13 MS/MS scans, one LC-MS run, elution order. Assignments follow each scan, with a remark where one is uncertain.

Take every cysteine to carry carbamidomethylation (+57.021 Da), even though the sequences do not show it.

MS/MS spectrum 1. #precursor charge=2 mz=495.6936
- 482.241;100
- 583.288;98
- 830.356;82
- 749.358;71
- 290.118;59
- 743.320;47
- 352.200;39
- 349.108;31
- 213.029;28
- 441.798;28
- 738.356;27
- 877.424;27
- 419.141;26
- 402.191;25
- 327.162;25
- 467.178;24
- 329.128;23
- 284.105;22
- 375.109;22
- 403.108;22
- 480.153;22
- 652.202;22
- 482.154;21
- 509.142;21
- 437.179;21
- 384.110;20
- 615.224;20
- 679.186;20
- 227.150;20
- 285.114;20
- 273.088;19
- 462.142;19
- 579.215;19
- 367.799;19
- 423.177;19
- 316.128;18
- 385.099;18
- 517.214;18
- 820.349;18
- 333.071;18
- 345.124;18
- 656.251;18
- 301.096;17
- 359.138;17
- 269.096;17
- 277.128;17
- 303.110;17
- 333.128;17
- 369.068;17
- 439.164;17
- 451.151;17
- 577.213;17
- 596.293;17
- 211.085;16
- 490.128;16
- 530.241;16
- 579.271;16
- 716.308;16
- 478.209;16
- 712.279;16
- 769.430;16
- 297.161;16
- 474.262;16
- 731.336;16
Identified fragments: {"482.241": "y4", "583.288": "y5", "743.320": "y6", "830.356": "y7", "509.142": "b4", "290.118": "internal TMG", "480.153": "internal SCTM"}
Sequences that fit:
#1 CSCTMGFK	0.70

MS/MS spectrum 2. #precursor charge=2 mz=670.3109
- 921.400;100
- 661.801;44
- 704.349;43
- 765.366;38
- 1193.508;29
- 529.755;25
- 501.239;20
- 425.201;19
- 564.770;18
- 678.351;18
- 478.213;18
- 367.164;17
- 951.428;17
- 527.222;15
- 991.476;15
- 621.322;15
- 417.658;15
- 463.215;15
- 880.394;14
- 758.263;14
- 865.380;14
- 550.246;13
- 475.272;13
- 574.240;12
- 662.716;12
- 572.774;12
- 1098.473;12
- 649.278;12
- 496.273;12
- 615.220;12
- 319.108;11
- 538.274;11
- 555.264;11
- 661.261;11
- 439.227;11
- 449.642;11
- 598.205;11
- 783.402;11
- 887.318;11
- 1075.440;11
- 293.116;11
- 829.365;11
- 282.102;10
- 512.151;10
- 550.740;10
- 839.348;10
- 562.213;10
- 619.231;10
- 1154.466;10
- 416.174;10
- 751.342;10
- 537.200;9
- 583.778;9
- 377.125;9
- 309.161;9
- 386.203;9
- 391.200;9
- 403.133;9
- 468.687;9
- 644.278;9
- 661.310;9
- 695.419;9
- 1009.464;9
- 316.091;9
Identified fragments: {"425.201": "y3", "621.322": "y5", "678.351": "y6", "765.366": "y7", "880.394": "y8", "951.428": "y9", "1098.473": "y10", "1193.508": "b11", "644.278": "b6-H2O", "661.310": "precursor-H2O(2+)", "661.801": "precursor-NH3(2+)"}
Sequences that fit:
#1 QIM[Oxidation]ADSGPVYDK	0.98
Modified residues: oxidation on M3

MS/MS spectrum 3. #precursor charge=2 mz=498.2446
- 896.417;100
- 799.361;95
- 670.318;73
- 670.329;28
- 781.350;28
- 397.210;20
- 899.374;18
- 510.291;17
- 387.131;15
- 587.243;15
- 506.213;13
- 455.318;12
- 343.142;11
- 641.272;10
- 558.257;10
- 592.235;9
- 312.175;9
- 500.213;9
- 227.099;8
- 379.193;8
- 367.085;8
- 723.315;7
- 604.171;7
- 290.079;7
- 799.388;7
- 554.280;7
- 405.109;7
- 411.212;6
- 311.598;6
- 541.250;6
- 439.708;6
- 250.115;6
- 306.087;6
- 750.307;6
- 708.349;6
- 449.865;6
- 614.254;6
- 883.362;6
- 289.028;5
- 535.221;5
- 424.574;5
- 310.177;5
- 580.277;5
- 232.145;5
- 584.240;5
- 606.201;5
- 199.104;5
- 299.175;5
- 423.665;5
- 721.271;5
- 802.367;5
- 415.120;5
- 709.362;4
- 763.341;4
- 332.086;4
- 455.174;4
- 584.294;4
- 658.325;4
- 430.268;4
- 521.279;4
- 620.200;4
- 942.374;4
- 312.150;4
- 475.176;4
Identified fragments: {"310.177": "y2", "397.210": "y3", "510.291": "y4", "670.318": "y5", "799.361": "y6", "896.417": "y7", "379.193": "y3-H2O", "781.350": "y6-H2O", "439.708": "y7-H2O(2+)", "290.079": "internal EC", "387.131": "internal PEC", "500.213": "internal PECL", "750.307": "internal PECLSY"}
Sequences that fit:
#1 VPECLSYK	0.98
Modified residues: only the fixed ones

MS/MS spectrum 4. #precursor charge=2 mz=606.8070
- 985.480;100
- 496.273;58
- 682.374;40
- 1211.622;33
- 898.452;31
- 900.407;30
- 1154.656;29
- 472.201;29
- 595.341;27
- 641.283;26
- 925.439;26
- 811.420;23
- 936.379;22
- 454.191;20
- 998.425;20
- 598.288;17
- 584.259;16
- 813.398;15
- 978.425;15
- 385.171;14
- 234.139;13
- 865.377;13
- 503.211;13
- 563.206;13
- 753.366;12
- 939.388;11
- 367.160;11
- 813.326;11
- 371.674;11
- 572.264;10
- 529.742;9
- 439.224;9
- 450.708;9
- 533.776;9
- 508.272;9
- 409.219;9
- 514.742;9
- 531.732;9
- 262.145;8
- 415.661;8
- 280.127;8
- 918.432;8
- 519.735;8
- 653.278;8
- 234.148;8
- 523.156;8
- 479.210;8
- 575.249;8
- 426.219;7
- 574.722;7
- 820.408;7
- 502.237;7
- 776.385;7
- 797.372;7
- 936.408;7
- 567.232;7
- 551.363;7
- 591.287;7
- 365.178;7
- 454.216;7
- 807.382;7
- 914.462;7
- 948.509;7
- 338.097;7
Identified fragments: {"234.148": "y2", "496.273": "y4", "595.341": "y5", "682.374": "y6", "811.420": "y7", "898.452": "y8", "985.480": "y9", "385.171": "b4-NH3", "598.288": "precursor-NH3(2+)", "479.210": "internal ESVY"}
Sequences that fit:
#1 NLSSESVYVSK	0.98
Modified residues: none

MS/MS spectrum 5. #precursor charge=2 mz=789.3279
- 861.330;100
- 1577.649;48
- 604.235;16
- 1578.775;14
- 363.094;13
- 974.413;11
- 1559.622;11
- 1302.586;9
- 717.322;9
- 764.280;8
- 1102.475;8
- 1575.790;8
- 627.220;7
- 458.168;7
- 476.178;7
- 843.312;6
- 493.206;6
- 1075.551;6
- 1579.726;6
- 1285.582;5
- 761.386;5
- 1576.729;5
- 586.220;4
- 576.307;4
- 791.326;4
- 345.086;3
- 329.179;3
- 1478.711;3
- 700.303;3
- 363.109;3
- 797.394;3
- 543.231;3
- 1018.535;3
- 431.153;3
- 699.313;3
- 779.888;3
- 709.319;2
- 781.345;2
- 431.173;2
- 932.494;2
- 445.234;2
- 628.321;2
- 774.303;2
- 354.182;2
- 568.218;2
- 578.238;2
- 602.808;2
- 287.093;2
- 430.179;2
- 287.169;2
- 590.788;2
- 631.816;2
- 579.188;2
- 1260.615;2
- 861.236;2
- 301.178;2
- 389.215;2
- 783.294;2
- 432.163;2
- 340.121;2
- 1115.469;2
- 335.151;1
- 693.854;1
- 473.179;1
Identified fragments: none made
Sequences that fit: no reliable match

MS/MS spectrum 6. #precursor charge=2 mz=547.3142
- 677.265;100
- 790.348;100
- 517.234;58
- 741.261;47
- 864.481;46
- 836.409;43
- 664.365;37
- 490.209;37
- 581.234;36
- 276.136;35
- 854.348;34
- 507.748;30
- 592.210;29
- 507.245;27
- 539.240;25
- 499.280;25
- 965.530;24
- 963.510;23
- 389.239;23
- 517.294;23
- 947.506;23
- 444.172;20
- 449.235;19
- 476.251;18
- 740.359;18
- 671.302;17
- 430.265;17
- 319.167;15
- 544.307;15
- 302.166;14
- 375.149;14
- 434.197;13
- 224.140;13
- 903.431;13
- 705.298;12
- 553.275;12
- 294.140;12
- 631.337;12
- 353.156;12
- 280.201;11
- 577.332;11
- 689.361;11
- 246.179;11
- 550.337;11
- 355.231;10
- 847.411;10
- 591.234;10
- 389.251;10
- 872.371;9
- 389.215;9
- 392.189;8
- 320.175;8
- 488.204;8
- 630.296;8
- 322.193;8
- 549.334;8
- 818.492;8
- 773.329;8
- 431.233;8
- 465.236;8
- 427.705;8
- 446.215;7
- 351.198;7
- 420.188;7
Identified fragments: {"389.239": "y3", "517.294": "y4", "664.365": "y5", "864.481": "y7", "965.530": "y8", "430.265": "b4", "577.332": "b5"}
Sequences that fit:
#1 KTSLFQLEK	0.95
Modified residues: none

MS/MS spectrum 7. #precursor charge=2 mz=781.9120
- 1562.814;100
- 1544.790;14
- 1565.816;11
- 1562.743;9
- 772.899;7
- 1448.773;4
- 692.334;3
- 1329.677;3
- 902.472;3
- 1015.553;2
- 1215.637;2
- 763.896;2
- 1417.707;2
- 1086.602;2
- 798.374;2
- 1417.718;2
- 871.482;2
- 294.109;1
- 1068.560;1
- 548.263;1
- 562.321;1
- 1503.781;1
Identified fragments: {"1086.602": "b9", "1215.637": "b10", "1329.677": "b12", "772.899": "precursor-H2O(2+)", "1562.814": "precursor"}
Sequences that fit:
#1 EMRSLDKLIEGGSK	0.60

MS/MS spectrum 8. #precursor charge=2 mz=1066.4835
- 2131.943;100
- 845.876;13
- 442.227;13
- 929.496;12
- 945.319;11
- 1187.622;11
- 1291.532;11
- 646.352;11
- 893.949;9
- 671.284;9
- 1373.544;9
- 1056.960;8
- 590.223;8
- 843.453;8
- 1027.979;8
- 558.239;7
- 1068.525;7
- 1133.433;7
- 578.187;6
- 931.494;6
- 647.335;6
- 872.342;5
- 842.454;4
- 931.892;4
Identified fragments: {"646.352": "y6", "842.454": "y8", "929.496": "y9", "845.876": "y16(2+)", "931.892": "y18(2+)", "442.227": "b5", "671.284": "b7-H2O"}
Sequences that fit:
#1 AVVDGSCPCGEASPVPSSVEK	0.90
Modified residues: only the fixed ones

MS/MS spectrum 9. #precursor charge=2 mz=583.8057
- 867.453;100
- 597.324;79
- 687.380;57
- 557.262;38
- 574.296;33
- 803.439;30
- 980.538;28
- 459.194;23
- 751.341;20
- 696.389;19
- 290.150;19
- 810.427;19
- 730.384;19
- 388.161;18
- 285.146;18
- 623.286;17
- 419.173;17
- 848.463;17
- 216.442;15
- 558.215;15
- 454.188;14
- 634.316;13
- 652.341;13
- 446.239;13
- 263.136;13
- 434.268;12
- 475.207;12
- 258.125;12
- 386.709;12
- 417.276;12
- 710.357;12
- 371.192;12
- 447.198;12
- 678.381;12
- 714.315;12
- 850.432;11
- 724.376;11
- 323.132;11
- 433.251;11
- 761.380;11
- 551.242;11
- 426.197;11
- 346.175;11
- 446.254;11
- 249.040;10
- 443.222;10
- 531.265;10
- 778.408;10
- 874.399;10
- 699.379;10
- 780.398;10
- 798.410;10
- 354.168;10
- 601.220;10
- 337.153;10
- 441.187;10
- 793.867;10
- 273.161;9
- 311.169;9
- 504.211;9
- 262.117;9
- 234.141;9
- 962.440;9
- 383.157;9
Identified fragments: {"234.141": "y2", "434.268": "y4", "597.324": "y5", "696.389": "y6", "810.427": "y7", "867.453": "y8", "980.538": "y9", "678.381": "y6-H2O", "850.432": "y8-NH3", "454.188": "b5-NH3"}
Sequences that fit:
#1 ADLGNVYSISK	0.98
Modified residues: none

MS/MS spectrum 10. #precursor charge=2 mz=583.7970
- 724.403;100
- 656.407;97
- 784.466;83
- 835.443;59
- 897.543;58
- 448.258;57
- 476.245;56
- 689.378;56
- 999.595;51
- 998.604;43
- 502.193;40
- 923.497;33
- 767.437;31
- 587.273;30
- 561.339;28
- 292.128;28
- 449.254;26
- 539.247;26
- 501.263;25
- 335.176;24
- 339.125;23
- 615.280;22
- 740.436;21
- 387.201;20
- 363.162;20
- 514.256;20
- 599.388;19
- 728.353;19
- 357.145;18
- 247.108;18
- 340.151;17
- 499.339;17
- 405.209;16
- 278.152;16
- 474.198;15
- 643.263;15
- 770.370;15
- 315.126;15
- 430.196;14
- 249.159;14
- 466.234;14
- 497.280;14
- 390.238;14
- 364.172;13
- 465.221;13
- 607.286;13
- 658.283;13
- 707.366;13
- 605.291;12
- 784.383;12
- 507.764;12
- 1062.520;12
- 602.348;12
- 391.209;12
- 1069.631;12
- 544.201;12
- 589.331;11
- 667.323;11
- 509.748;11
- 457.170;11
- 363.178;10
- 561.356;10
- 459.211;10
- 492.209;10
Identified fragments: {"335.176": "y3", "448.258": "y4", "561.339": "y5", "724.403": "y6", "923.497": "y8", "315.126": "b3", "707.366": "y6-NH3", "835.443": "y7-NH3", "363.162": "internal AQY", "390.238": "internal YLI", "405.209": "internal QYL", "476.245": "internal AQYL", "492.209": "internal EAQY"}
Sequences that fit:
#1 NEAQYLIMGK	0.90
Modified residues: none

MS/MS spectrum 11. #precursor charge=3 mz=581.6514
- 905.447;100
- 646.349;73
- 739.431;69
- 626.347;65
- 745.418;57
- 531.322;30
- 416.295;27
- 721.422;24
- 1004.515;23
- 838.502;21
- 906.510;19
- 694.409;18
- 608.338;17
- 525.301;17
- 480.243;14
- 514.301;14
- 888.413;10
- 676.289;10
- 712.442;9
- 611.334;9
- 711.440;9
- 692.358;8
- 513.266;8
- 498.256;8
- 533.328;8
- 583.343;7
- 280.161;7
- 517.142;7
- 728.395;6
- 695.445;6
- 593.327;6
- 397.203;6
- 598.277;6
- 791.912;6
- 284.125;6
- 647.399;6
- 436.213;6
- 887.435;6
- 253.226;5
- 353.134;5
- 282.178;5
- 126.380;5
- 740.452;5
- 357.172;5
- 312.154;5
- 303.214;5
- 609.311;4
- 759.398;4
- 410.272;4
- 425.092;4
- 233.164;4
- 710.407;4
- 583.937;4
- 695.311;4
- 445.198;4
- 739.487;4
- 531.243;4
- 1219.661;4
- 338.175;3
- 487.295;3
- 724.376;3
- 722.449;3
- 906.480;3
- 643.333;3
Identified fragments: {"303.214": "y2", "416.295": "y3", "531.322": "y4", "646.349": "y5", "745.418": "y6", "905.447": "y7", "1004.515": "y8", "759.398": "y13(2+)", "410.272": "b4", "525.301": "b5", "626.347": "b6", "739.431": "b7", "838.502": "b8", "514.301": "y4-NH3", "728.395": "y6-NH3", "887.435": "y7-H2O", "888.413": "y7-NH3", "280.161": "b3-NH3", "608.338": "b6-H2O", "721.422": "b7-H2O", "711.440": "a7", "282.178": "internal PAL", "498.256": "internal PALDT", "611.334": "internal PALDTL"}
Sequences that fit:
#1 KPALDTLVCVDDLKR	0.99
Modified residues: only the fixed ones

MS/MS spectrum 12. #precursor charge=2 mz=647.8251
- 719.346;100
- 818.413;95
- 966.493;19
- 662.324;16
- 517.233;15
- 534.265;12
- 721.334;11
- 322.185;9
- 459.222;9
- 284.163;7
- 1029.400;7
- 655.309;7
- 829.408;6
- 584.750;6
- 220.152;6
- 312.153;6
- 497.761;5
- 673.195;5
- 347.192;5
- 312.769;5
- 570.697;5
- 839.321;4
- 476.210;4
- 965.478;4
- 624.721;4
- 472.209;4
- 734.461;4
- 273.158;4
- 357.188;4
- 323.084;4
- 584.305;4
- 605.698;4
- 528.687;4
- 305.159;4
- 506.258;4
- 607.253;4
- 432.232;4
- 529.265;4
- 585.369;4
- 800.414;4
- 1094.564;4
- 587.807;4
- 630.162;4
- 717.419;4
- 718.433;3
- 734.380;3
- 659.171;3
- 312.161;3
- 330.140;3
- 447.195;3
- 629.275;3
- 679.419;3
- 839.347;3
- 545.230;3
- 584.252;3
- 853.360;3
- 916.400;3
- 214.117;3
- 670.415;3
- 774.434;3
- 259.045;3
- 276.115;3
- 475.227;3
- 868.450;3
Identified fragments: {"322.185": "y2", "534.265": "y4", "662.324": "y6", "719.346": "y7", "818.413": "y8", "965.478": "y9", "305.159": "y2-NH3", "312.153": "b3-H2O", "459.222": "b4-H2O", "214.117": "internal VGG"}
Sequences that fit:
#1 ESLFVGGAPDFR	0.95
Modified residues: none

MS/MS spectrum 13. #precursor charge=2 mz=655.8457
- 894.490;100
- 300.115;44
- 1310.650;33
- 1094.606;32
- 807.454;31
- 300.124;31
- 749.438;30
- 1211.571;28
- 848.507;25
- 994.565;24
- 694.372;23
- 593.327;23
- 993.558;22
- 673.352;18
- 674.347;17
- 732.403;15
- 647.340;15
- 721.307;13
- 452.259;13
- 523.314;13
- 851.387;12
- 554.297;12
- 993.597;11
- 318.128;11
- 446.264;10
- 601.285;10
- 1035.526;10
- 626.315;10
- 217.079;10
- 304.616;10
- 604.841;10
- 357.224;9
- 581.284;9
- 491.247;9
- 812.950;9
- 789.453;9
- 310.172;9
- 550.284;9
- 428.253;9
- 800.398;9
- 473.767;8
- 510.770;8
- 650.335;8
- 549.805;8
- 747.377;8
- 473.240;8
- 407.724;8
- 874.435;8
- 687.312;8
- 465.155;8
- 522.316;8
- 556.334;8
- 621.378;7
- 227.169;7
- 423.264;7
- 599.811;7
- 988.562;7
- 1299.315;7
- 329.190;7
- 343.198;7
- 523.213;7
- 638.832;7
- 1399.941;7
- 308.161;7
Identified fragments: {"446.264": "y4", "593.327": "y5", "694.372": "y6", "807.454": "y7", "894.490": "y8", "993.558": "y9", "1094.606": "y10", "217.079": "b2", "318.128": "b3", "428.253": "y4-H2O", "789.453": "y7-H2O", "300.115": "b3-H2O", "491.247": "internal LTFE", "994.565": "y9+i"}
Sequences that fit:
#1 SETVSLTFEIGK	0.98
Modified residues: none

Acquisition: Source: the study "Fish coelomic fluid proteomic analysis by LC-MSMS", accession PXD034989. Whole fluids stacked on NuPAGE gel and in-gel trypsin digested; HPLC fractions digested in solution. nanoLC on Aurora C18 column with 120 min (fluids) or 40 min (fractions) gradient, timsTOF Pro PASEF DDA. Protease: trypsin. The measurements were made on timsTOF Pro.